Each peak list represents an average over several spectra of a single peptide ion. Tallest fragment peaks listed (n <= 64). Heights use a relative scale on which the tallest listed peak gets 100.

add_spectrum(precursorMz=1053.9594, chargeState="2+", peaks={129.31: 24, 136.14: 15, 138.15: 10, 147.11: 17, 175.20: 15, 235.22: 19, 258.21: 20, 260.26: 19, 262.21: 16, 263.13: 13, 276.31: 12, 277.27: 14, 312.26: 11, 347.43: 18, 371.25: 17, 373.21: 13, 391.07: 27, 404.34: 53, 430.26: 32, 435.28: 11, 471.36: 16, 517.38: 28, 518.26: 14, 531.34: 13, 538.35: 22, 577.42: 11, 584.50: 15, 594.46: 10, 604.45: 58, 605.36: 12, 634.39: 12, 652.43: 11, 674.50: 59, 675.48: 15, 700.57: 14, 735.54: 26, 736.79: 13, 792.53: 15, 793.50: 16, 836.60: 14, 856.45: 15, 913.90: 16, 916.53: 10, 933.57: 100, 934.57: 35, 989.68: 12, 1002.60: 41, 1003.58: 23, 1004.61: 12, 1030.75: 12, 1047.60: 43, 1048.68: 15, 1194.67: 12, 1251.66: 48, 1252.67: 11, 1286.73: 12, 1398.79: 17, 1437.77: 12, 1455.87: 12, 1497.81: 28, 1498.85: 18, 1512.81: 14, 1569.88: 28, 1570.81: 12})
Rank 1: MMQM(ox)GGGFGFNPTMSLGAEK
Match probability: 98%
Molecular formula: C89H139N23O28S4 | Order not shown by the fragments: M1-M4
Ions assigned: {"y1": 147.11, "y2": 276.31, "y3": 347.43, "y4": 404.34, "y5": 517.38, "y6": 604.45, "y7": 735.54, "y8": 836.60, "y9": 933.57, "y10": 1047.60, "y11": 1194.67, "y12": 1251.66, "y13": 1398.79, "y14": 1455.87, "y15": 1512.81, "y16": 1569.88, "b4": 538.35, "b6": 652.43, "b8": 856.45, "y1-18": 129.31, "y2-18": 258.21, "y9-17": 916.53, "y14-18": 1437.77, "b3-18": 373.21, "b5-18": 577.42, "b6-18": 634.39, "a2": 235.22, "y6+i": 605.36, "y9+i": 934.57, "y10+i": 1048.68, "y12+i": 1252.67, "y16+i": 1570.81}

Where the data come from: Biological source: Zea mays. Fragmentation | HCD. Fragment m/z values are accurate only to about 0.5.